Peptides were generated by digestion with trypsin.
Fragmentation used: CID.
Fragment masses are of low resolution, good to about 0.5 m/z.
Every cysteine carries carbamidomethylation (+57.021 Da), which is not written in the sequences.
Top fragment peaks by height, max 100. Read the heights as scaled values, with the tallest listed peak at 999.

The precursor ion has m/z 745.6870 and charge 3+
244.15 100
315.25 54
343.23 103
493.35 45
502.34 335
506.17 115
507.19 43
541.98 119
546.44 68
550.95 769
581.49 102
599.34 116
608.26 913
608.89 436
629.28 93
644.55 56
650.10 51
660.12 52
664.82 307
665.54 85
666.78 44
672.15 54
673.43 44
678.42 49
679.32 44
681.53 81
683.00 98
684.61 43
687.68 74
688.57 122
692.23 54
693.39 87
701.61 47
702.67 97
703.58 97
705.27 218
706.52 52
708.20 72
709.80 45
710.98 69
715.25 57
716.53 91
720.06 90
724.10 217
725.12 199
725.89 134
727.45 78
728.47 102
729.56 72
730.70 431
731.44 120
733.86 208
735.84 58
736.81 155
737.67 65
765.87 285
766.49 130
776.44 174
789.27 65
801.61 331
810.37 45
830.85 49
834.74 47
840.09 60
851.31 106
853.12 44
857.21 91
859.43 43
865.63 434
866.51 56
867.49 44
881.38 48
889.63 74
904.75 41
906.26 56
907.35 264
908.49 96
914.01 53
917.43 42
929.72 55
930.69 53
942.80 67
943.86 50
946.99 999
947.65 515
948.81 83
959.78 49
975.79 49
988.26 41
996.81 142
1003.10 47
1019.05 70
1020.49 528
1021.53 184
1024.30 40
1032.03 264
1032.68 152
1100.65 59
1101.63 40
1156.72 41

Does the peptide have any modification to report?
Yes; carbamylation on the N-terminus.

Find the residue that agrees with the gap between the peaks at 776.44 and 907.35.
The residue mass of methionine (M) is 131.04, which matches the gap of 130.91.

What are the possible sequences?
[+43.0058]-EAVYQAAMLDPHTSAELSMK, probability 90%

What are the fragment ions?
244.15,b2
315.25,a3
343.23,b3
502.34,y9^2
506.17,b4
507.19,b4 isotope
541.98,y10-18^2
550.95,y10^2
608.26,y11^2
664.82,y12^2 or y18^3
678.42,y6
688.57,y19^3
705.27,b6
730.70,y13^2
735.84,b13^2
765.87,y14^2
776.44,b7
801.61,y15^2
865.63,y16^2
907.35,b8
908.49,b8 isotope
946.99,y17^2
996.81,y18^2
1020.49,b9
1021.53,b9 isotope
1032.03,y19^2
1100.65,y10
1101.63,y10 isotope